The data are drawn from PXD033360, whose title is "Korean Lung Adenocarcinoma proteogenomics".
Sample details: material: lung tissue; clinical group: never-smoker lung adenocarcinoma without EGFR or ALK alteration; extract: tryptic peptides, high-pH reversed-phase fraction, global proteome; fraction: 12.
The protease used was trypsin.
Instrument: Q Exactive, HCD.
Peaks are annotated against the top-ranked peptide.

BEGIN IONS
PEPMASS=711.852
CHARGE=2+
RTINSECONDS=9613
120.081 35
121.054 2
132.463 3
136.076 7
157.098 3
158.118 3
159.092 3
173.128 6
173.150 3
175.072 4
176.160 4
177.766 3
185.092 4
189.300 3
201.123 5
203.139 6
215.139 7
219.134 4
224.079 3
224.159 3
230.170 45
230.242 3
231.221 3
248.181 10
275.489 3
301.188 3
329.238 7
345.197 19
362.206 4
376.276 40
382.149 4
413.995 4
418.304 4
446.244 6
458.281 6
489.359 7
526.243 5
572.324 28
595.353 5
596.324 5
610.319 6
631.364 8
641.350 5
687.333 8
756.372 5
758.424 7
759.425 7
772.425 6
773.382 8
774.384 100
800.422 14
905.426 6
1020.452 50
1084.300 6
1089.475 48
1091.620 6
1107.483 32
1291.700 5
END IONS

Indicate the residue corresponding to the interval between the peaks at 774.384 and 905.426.
The spacing comes out at 131.042. That corresponds to methionine (M), residue mass 131.040.

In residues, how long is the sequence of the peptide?
Residues: 11.

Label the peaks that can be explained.
203.14 y2+; 345.20 b1+; 458.28 b2+; 572.32 b3+; 774.38 b5+; 905.43 b6+; 1020.45 b7+; 1107.48 b8+; 641.35 b4-H2O+; 756.37 b5-H2O+; 1089.48 b8-H2O+; 173.13 internal SI-CO; 201.12 internal SI; 230.17 tag ion

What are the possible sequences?
1. (tmt)-DLNSDMDSILA [99%]